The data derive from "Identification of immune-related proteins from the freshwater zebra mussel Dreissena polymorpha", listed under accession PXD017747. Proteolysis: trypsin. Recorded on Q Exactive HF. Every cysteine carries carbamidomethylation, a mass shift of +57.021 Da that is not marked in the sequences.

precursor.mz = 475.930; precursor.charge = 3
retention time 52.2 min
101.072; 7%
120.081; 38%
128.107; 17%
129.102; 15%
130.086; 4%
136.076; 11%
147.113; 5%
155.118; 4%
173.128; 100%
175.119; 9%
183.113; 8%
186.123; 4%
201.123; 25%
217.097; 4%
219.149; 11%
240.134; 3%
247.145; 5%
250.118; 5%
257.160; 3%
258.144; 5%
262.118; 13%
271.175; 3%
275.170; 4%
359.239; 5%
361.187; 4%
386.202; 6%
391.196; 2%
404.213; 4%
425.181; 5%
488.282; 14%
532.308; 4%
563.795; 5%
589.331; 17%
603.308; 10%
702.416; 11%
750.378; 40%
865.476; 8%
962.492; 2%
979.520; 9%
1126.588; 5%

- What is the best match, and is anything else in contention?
  VTVFNYLGKEQK 99%

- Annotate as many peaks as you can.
  Imm-Q: 101.072
Imm-F: 120.081
y1-H2O: 129.102
y1-NH3: 130.086
Imm-Y: 136.076
y1: 147.113
a2: 173.128
b2-H2O: 183.113
int. GK: 186.123
b2: 201.123
int. VF-CO: 219.149
int. VF: 247.145
y2-H2O: 257.160
y2-NH3: 258.144
int. FN: 262.118
y2: 275.170
int. VFN: 361.187
y3-H2O: 386.202
int. NYL: 391.196
y3: 404.213
int. FNY: 425.181
y4: 532.308
y9++: 563.795
y5: 589.331
y6: 702.416
y7: 865.476
y8-NH3: 962.492
y8: 979.520
y9: 1126.588
Likely co-fragmented peptide: TVFDEAIR (2+, m/z 475.75): y1 175.119, y3 359.239, y4 488.282, y5 603.308, y6 750.378